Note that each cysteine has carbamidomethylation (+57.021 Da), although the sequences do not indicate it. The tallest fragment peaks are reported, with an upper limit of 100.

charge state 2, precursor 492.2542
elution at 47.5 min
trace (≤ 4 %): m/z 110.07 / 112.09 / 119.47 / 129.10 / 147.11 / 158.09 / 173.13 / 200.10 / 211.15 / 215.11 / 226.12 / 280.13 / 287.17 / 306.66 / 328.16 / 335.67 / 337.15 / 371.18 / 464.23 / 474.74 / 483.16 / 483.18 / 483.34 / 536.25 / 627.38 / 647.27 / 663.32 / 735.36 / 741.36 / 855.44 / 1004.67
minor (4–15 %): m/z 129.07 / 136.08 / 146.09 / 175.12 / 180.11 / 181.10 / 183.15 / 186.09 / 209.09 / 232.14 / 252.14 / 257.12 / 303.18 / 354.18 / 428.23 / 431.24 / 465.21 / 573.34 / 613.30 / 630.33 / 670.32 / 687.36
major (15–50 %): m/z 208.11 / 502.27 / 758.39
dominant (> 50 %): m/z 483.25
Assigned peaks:
precursor-H2O²⁺	483.25
y5	502.27
y8	758.39
b2-H2O	208.11
y7	687.36
y3	303.18
y4	431.24
b2-NH3	209.09
y2	232.14
int AGQ	257.12
int AG	129.07
b4	354.18
y6	630.33
y6-NH3	613.30
y9²⁺	428.23
b5-NH3	465.21
y1	175.12
y7-NH3	670.32
int GQ	186.09
y1-NH3	158.09
b6-NH3	536.25
y8-NH3	741.36
y9	855.44
b4-NH3	337.15
y8-NH3²⁺	371.18
int QAQ	328.16
b3-NH3	280.13
b7-H2O	663.32
y7-NH3²⁺	335.67
y2-NH3	215.11
b5-H2O	464.23
imm(R-NH3)	112.09
b2	226.12
Peptide: QPAGQAQAGR
Confidence: very strong
PTMs: none; Molecular formula: C39H66N16O14; Mass error: -0.6 ppm; Bond coverage: 9 of 9; Protein: Chitin-binding type-2 domain-containing protein (RvY_07189-1, A0A1D1V9R7); Location: 218-227; Species: Ramazzottius varieornatus; Neutral mass: 982.494 Da; Residues whose order the peaks leave open: none

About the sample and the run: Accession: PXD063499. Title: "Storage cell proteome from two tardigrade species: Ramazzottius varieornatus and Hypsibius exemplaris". Organisms in this study: Ramazzottius varieornatus and Hypsibius exemplaris. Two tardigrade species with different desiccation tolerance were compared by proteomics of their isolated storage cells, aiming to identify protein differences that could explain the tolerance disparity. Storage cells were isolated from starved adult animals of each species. Conditions of this sample: material: storage cells; treatment: starved 48 h. Proteolysis was carried out with trypsin. Acquisition details: instrument Orbitrap Exploris 480, fragmentation HCD.